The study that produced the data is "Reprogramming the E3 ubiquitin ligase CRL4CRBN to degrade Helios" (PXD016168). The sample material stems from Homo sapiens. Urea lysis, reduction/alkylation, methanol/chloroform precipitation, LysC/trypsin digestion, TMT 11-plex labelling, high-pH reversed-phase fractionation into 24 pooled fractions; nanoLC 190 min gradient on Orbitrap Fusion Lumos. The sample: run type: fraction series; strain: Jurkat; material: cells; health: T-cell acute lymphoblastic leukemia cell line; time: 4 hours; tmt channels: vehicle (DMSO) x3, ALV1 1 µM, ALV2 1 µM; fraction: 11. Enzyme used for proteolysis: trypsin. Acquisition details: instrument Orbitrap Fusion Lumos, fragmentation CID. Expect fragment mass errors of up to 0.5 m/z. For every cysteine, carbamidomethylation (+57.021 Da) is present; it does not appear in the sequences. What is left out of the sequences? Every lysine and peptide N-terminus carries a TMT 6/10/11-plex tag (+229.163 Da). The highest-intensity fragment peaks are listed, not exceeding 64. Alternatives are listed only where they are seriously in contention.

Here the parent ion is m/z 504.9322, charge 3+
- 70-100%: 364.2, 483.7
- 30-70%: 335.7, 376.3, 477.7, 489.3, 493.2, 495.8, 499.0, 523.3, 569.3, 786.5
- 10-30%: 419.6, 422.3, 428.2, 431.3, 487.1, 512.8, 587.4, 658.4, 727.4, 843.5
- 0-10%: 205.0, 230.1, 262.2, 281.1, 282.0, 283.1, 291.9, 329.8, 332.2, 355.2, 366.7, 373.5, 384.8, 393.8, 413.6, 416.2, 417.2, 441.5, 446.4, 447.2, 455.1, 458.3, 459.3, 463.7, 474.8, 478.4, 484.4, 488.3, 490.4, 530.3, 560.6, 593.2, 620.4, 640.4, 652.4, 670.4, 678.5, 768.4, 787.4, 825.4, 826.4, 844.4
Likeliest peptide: VEEAQGM(+15.99)M(+15.99)K
Posterior probability: 0.99
Mods: oxidation on M7 and oxidation on M8
Elemental formula: C57[13C]8H111N13[15N]2O21S2
Mass error: +1.2 ppm
Explained intensity: 60%
Cleavages seen: 7 of 8
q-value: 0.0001
From protein: Luc7-like protein 3 (LUC7L3, O95232)
Residues: 152-160
Species: Homo sapiens
Matched peaks:
- 364.2: y4++
- 786.5: b5
- 523.3: y2
- 376.3: y1
- 499.0: precursor-H2O+++
- 495.8: b7++
- 335.7: y3++
- 569.3: b8++ or b3-H2O
- 658.4: b4
- 422.3: b6++
- 428.2: y5++
- 843.5: b6
- 727.4: y4
- 587.4: b3
- 329.8: b4++
- 463.7: y6++
- 670.4: y3
- 787.4: b5 13C
- 393.8: b5++
- 825.4: b6-H2O
- 640.4: b4-H2O
- 844.4: b6 13C
- 458.3: b2